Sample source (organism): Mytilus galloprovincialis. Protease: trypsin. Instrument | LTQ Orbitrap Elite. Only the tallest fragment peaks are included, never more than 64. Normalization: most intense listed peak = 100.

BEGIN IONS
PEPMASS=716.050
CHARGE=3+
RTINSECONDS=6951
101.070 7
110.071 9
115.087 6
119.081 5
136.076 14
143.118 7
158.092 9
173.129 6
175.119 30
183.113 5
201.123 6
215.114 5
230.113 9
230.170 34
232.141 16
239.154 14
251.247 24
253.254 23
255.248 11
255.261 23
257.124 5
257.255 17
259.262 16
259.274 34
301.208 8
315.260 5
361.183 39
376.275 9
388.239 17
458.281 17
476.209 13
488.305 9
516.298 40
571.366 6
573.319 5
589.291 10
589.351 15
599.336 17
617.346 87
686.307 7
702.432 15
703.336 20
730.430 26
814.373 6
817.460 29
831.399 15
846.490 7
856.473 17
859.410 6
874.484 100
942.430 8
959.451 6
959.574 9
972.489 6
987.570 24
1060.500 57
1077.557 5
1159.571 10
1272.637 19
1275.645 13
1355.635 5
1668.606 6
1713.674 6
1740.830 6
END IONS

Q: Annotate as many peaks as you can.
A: 175.119 [y1 +R]; 232.141 [y2 +G]; 361.183 [y3 +E]; 476.209 [y4 +D]; 589.291 [y5 +L]; 703.336 [y6 +N]; 831.399 [y7 +Q]; 959.451 [y8 +Q]; 1060.500 [y9 +T]; 1159.571 [y10 +V]; 301.208 [b1 +[TMT6plex]-A]; 388.239 [b2 +S]; 516.298 [b3 +Q]; 617.346 [b4 +T]; 730.430 [b5 +L]; 817.460 [b6 +S]; 874.484 [b7 +G]; 987.570 [b8 +L]; 158.092 [y1-NH3]; 215.114 [y2-NH3]; 686.307 [y6-NH3]; 814.373 [y7-NH3]; 942.430 [y8-NH3]; 599.336 [b4-H2O]; 856.473 [b7-H2O]; 488.305 [a3]; 589.351 [a4]; 702.432 [a5]; 846.490 [a7]; 959.574 [a8]; 173.129 [int. LS-CO]; 183.113 [int. LS-H2O]; 201.123 [int. LS]; 230.113 [int. QT]; 257.124 [int. QQ]; 101.070 [imm. Q]; 230.170 [intact tag]

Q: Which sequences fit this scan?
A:
1. [TMT6plex]-ASQTLSGLVTQQNLDEGR (99%)

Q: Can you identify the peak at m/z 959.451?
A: m/z 959.451 is assigned as y8, that is, the last 8 residues (QQNLDEGR), charge 1+.